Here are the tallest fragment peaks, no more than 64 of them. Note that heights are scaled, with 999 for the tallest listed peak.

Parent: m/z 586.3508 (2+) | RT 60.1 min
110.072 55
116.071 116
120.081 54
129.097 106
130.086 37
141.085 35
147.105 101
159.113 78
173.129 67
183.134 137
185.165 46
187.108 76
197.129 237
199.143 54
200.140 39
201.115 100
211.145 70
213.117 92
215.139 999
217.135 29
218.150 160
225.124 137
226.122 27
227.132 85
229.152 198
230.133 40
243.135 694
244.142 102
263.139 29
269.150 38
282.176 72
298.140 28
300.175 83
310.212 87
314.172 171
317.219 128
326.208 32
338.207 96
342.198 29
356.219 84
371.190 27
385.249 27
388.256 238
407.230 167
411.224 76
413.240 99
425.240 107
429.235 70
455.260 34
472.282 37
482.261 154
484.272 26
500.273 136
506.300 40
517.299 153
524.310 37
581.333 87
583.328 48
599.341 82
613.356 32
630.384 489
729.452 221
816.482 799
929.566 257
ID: ELISVLEAVAK [0.99]
Modified residues: none | Chemical formula: C53H94N12O17 | Calculated monoisotopic mass: 1170.6860 Da | Precursor mass error: +0.9 ppm | Intensity explained: 65% | Backbone bonds with an ion: 8 of 10 | Protein's organism: Acinetobacter junii | Neutral mass: 1170.687 Da | Order taken from the database: E1-L2, A10-K11
Assignments: 130.086 y1-NH3 | 159.113 SV-CO internal | 187.108 SV internal | 200.140 y2-H2O | 215.139 a2 | 218.150 y2 | 225.124 b2-H2O | 243.135 b2 | 314.172 LEA internal | 317.219 y3 | 338.207 b3-H2O | 356.219 b3 | 371.190 EAVA internal | 388.256 y4 | 413.240 VLEA internal | 425.240 b4-H2O | 429.235 SVLE internal | 500.273 y5-NH3 | 517.299 y5 | 524.310 b5-H2O | 613.356 y6-NH3 | 630.384 y6 | 729.452 y7 | 816.482 y8 | 929.566 y9

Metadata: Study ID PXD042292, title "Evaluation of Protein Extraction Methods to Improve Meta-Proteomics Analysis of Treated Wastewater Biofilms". Proteolysis: trypsin. The measurements were made on Q Exactive HF.